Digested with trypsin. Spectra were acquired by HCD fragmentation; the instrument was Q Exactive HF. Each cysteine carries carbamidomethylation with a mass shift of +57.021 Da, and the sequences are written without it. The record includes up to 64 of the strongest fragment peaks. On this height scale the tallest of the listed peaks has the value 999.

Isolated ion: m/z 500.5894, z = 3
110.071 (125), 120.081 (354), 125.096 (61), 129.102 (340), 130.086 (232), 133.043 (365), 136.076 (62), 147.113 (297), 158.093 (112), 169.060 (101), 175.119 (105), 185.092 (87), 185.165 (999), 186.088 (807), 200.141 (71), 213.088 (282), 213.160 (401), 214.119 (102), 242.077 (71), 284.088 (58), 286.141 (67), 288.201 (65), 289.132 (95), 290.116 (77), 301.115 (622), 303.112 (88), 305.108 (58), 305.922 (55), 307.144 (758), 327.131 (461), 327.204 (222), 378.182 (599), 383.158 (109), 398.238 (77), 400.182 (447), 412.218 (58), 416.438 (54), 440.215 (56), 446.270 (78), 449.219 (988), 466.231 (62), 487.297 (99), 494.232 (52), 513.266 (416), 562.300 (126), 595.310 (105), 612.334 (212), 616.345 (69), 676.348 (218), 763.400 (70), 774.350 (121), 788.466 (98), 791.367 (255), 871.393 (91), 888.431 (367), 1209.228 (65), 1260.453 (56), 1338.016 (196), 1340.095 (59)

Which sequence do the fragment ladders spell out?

For the precursor at m/z 500.5894 in charge state 3+, the neutral mass is 1498.746 Da.

The y-ion series, read from the C-terminus, with a start of 19.018 (water plus a proton):
y1 147.113: +128.095 = K
y2 307.144: +160.031 = C(+57.02)
y3 378.182: +71.038 = A
y4 449.219: +71.037 = A
y5 562.300: +113.081 = L/I
y6 676.348: +114.048 = N
y7 791.367: +115.019 = D
y8 888.431: +97.064 = P
Remainder from the last y ion to MH+: 611.32 = a gap, not read here

The b ions, taken from the N-terminus, build up from a proton (1.007):
b2 213.160: +212.153 = a gap that fits L/I + V (order open)
b3 327.204: +114.044 = N
b4 398.238: +71.034 = A
b5 513.266: +115.028 = D
b6 612.334: +99.068 = V

Putting the steps together: [212.153]NADVPDNLAACK. This is not a full sequence. I and L are not distinguished.

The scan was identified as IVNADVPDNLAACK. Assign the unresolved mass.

IV accounts for the 212.153 gap (calc. 212.152).
The whole peptide comes to 1498.745 Da, against 1498.746 measured.

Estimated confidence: near certain, 99%
Fragment assignments:
- a2, 185.165
- y4, 449.219
- int. NA, 186.088
- y2, 307.144
- int. NAD, 301.115
- y3, 378.182
- int. PDN, 327.131
- int. VNAD, 400.182
- b5, 513.266
- b2, 213.160
- y8, 888.431
- Imm-C(cam), 133.043
- y1-H2O, 129.102
- y1, 147.113
- int. PD, 213.088
- y7, 791.367
- y1-NH3, 130.086
- b3, 327.204
- y6, 676.348
- b6, 612.334
- y5, 562.300
- y7-NH3, 774.350
- int. NA-CO, 158.093
- b6-NH3, 595.310
- int. VN, 214.119
- y2-H2O, 289.132
- y8-NH3, 871.393
- int. AAC, 303.112
- int. PD-CO, 185.092
- b4, 398.238
- y2-NH3, 290.116
- int. ADV, 286.141
- int. PDNL, 440.215